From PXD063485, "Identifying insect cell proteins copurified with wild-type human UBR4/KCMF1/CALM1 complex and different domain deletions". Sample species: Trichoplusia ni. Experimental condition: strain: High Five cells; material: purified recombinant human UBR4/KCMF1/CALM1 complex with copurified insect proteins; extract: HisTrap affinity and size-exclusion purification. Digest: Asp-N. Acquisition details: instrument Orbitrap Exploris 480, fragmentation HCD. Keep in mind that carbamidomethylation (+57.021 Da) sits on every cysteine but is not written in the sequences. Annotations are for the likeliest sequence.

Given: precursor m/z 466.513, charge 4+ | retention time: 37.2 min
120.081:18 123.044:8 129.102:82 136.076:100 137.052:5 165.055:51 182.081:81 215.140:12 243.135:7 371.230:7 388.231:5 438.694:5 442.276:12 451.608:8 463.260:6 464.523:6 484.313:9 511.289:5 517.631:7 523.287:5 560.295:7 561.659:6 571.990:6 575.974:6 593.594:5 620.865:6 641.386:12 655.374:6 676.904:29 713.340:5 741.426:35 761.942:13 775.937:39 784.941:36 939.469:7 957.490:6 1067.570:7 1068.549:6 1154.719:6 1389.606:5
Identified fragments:
mz,ion
182.081,y_1
243.135,b_2
371.230,b_3
484.313,b_4
641.386,b_11^2
676.904,b_12^2
451.608,b_12^3
741.426,b_13^2
784.941,b_14^2
775.937,b_14-18^2
215.140,a_2
136.076,immonium Y
Proposed peptide: LEKIKKPRSSNAESLY 0.99
Monoisotopic mass: 1862.0262 Da; Share of listed intensity explained: 55%; Protein match: Proteasome activator complex subunit 3 isoform X1 (LOC113498463, A0A7E5W0X8); Taxon: Trichoplusia ni; Precursor neutral mass: 1862.023 Da; Residues the ladder does not order: L1-E2, K5-N11